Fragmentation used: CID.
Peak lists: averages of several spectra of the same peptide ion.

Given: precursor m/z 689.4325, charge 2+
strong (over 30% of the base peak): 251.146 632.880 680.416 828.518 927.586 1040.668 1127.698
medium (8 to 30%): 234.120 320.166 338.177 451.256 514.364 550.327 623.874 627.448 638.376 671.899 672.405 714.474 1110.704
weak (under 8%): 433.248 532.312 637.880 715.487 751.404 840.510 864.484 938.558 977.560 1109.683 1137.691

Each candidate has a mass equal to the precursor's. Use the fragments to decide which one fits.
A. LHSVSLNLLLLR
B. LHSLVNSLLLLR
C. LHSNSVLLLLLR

LHSLVNSLLLLR, candidate B. Matched b and y ions: 10 for A, 15 for B and 10 for C.

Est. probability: 0.99
Fragment annotation:
251.146: b2
320.166: b3-H2O
338.177: b3
433.248: b4-H2O
451.256: b4
514.364: y4
532.312: b5-H2O
550.327: b5
623.874: y11-H2O 2+
627.448: y5
632.880: y11 2+
680.416: precursor-H2O 2+
714.474: y6
715.487: y6 isotope
751.404: b7
828.518: y7
864.484: b8
927.586: y8
977.560: b9
1040.668: y9
1109.683: y10-H2O
1127.698: y10